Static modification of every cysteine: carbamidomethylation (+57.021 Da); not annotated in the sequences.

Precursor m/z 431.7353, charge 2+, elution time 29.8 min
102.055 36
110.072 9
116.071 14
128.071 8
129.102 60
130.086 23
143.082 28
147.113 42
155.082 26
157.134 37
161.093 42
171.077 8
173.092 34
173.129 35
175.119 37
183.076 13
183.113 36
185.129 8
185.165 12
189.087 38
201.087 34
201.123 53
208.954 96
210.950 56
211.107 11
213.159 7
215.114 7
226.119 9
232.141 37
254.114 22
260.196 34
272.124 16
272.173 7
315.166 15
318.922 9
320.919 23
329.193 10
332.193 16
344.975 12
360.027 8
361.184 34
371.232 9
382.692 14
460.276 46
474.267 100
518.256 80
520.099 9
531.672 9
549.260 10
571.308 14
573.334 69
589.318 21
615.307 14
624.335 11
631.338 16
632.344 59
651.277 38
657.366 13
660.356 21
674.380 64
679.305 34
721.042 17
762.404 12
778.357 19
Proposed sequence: TSTVIEGR
Estimated confidence: secure, 99%
Not ruled out: nothing close
Modified residues: none; Formula: C35H63N11O14; Matched intensity: 29%; Protein match: AT22944p (tous, Q8IHA3); Residues: 155-162; Species: Drosophila melanogaster; Precursor neutral mass: 861.456 Da; Residues whose order the peaks leave open: T1-S2
Fragment matches:
y4	474.267
y5	573.334
y6	674.380
a2	161.093
b2	189.087
y2	232.141
y1	175.119
imm(E)	102.055
y3	361.184
b3-H2O	272.124
b6	631.338
y6-NH3	657.366
b2-H2O	171.077
y2-NH3	215.114

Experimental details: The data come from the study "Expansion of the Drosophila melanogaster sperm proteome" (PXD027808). The sample derives from Drosophila melanogaster. Sample conditions: strain: w1118; material: sperm from seminal vesicles; time: 7 days old; medium: cornmeal medium. Proteolysis was carried out with trypsin. Spectrometer: Q Exactive.